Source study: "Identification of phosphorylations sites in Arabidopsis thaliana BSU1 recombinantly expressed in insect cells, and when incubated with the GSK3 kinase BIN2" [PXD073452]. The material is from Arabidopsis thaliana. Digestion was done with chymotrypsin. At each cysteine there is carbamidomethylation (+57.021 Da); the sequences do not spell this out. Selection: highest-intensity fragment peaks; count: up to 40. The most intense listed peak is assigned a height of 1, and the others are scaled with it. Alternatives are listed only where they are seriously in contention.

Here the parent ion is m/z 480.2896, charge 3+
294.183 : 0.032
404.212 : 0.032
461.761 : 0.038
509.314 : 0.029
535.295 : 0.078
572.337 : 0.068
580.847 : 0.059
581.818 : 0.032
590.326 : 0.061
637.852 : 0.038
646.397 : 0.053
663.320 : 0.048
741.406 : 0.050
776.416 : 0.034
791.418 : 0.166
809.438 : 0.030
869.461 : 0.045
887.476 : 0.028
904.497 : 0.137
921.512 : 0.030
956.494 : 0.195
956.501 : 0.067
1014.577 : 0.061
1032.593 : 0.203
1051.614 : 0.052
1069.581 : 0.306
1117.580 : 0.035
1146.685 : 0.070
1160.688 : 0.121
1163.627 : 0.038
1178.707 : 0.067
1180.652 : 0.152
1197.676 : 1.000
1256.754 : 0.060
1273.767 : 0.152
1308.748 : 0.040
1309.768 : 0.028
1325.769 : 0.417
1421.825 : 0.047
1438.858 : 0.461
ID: LKKISQRYQKF
How sure: almost certain, 99%
Competing matches: none found
Modifications: none | Elemental formula: C67H111N19O16 | Theoretical neutral mass: 1437.8456 Da | Mass error: +0.9 ppm | Bond coverage: 9 of 10 | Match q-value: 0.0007 | Organism: Bos taurus
Assignments: y2 +KF = 294.183, y5 +RYQ = 741.406, y6 +Q = 869.461, y7 +S = 956.494, y8 +I = 1069.581, y8++ = 535.295, y9 +K = 1197.676, y10 +K = 1325.769, b8++ = 509.314, b10 +QK = 1273.767, y9-NH3 = 1180.652, y10-NH3 = 1308.748, b10-NH3 = 1256.754, parent = 1438.858